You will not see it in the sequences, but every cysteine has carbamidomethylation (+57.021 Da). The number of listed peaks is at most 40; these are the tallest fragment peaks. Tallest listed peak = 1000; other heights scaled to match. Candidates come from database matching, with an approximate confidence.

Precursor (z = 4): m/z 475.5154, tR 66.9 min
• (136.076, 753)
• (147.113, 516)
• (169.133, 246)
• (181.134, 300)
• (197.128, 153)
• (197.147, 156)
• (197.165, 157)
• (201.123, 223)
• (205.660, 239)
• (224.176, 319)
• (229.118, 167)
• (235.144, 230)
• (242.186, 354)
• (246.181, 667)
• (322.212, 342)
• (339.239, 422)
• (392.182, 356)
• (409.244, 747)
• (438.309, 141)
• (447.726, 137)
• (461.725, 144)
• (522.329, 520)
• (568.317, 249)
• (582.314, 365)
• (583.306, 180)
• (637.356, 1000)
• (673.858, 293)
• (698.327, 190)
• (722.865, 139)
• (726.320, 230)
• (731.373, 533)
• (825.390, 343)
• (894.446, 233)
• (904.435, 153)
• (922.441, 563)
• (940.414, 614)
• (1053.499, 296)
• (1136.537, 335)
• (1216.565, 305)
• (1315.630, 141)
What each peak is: immonium Y = 136.076, y1 = 147.113, PV-CO internal = 169.133, PV internal = 197.128, DL-CO internal = 201.123, b2-H2O = 224.176, DL internal = 229.118, b2 = 242.186, y2 = 246.181, b3-NH3 = 322.212, b3 = 339.239, DLY internal = 392.182, y3 = 409.244, b4 = 438.309, y4 = 522.329, b10 2+ = 582.314, y5 = 637.356, y11 2+ = 673.858, y12-NH3 2+ = 722.865, y12 2+ = 731.373
Matches:
* KLPVN[+0.9840]GFRSYVDLYVK: near certain
Mods: deamidation on N5
Chemical formula: C90H139N21O24
Error: +1.2 ppm
Backbone bonds with an ion: 10 of 15
Residues whose order the peaks leave open: K1-L2, G6-Y10

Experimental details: The specimen is from Homo sapiens. Conditions of this sample: strain: U2OS; treatment: untreated; time: 0 h; extract: His10-SUMO-2 conjugate purification (denaturing). Peptides were generated by digestion with trypsin. Method used for fragmentation: HCD.